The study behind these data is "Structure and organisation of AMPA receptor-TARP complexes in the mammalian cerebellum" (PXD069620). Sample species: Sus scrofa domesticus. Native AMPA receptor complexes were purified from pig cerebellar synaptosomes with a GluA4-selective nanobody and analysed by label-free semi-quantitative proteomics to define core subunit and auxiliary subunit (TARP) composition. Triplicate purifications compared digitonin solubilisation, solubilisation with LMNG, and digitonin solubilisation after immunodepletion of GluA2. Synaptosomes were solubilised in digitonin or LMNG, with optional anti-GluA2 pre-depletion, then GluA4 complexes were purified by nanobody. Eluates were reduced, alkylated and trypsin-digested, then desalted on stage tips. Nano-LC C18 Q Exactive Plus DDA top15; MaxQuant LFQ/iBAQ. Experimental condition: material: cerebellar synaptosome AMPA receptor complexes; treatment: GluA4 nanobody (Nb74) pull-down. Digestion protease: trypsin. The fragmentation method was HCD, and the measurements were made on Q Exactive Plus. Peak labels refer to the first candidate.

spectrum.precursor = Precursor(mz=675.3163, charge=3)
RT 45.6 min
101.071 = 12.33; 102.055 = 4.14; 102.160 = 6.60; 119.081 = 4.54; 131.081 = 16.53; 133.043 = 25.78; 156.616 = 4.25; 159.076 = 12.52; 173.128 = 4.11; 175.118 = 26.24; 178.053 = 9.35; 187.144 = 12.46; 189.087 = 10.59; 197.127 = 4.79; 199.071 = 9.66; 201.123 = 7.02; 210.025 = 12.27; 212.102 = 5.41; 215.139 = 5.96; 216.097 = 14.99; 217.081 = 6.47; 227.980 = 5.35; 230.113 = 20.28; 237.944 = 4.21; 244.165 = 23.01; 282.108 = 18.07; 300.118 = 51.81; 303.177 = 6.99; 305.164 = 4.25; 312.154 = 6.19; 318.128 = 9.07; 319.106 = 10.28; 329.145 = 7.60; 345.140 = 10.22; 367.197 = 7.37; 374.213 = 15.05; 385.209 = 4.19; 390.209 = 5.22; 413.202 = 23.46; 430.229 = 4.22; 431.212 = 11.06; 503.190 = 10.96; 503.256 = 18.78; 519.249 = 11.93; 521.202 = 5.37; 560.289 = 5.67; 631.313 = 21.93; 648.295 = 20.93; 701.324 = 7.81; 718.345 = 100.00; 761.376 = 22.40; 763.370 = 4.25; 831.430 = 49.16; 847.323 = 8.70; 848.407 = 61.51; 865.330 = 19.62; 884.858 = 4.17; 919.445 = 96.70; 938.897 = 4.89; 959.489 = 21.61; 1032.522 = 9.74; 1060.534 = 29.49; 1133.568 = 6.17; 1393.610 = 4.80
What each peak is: 101.071: imm Q, 102.055: imm E, 131.081: a2, 133.043: imm C(cam), 159.076: b2, 175.118: y1, 303.177: y2, 319.106: b3, 329.145: internal-QEA, 345.140: internal-SQE, 374.213: y3, 430.229: internal-TQIS, 503.190: b5-H2O, 503.256: y4, 521.202: b5, 631.313: y5, 701.324: y6-NH3, 718.345: y6, 831.430: y7, 847.323: b8-H2O, 865.330: b8, 959.489: y8, 1060.534: y9, 1393.610: b13
Best hit: SAC[Carbamidomethyl]TTSQEVTQISQEAQR, 99%
Modifications: carbamidomethylation on C3
Formula: C79H134N26O34S
Monoisotopic mass: 2022.9276 Da
Mass error: -0.3 ppm
Matched intensity: 45%
Bond coverage: 13 of 17
Termini: one end was not made by the enzyme
Residues the ladder does not order: S1-A2, S6-E8